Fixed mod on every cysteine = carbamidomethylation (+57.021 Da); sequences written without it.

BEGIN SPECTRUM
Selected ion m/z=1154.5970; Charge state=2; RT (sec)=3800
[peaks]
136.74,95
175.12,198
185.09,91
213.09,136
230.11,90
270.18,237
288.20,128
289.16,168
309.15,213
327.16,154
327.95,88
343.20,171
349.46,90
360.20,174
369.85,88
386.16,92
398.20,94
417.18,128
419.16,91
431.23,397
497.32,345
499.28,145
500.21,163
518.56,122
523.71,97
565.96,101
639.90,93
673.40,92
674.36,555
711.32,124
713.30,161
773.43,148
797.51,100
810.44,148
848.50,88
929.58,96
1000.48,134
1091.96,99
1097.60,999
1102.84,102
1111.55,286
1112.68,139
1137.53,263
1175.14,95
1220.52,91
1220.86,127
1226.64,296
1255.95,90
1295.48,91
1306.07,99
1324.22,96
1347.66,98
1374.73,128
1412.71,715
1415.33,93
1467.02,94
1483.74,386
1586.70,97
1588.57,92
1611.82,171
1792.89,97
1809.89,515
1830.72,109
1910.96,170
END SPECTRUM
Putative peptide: [Carbamyl]-LLQTPTQAGEEPLNVGSVAAGGR - 0.99
Monoisotopic mass: 2307.1819 Da | Precursor mass error: -1.1 ppm | Intensity explained: 53% | Species: Homo sapiens | Observed mass: 2307.179 Da
Peak identities: y1 +R at 175.12 | y3 +GG at 289.16 | y4 +A at 360.20 | y5 +A at 431.23 | y8 +GSV at 674.36 | y9 +V at 773.43 | y12 +PLN at 1097.60 | y13 +E at 1226.64 | y15 +GE at 1412.71 | y16 +A at 1483.74 | y19 +PTQ at 1809.89 | y20 +T at 1910.96 | b2 +[Carbamyl]-LL at 270.18 | b4 +QT at 499.28 | y19-NH3 at 1792.89 | internal QT at 230.11 | internal QTP-H2O at 309.15 | internal QTP at 327.16 | internal LQT at 343.20 | internal QAGE at 386.16 | internal PTQA at 398.20

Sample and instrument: The sample is from Homo sapiens. Sample details: clinical group: histologically normal; time: adult; material: CD4+ T cells; extract: basic reversed-phase peptide fractionation; method: basic reversed-phase fractionation, LTQ Orbitrap Elite; fraction: 24. The technique used to fragment the peptides was HCD.